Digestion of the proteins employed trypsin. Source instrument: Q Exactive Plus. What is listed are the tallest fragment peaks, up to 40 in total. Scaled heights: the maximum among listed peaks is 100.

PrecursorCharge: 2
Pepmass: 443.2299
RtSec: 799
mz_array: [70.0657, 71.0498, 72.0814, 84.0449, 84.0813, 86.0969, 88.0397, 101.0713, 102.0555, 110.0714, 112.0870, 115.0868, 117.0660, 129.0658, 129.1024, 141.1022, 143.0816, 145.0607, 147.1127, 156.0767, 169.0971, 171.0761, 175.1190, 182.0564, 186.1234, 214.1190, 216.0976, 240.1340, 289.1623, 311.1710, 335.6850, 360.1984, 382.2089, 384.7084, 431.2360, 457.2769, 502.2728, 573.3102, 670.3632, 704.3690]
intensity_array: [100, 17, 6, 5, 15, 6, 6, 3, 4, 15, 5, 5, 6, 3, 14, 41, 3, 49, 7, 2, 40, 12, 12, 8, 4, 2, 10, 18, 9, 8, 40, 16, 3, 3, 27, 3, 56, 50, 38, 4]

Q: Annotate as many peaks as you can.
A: 70.0657 -> P immonium; 502.2728 -> y6; 573.3102 -> y7; 145.0607 -> b2; 141.1022 -> internal AP-CO; 169.0971 -> internal AP; 335.6850 -> y8^2; 670.3632 -> y8; 431.2360 -> y5; 240.1340 -> internal APA; 360.1984 -> y4; 175.1190 -> y1; 216.0976 -> b3; 289.1623 -> y3; 311.1710 -> internal APAA; 117.0660 -> a2; 115.0868 -> internal AA-CO; 112.0870 -> R-NH3 immonium; 101.0713 -> internal GA-CO; 129.0658 -> internal GA; 382.2089 -> internal PAAAA; 143.0816 -> internal AA; 214.1190 -> internal AAA

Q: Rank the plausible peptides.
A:
  SGAPAAAAGGR - 0.99

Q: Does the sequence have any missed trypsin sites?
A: No, none.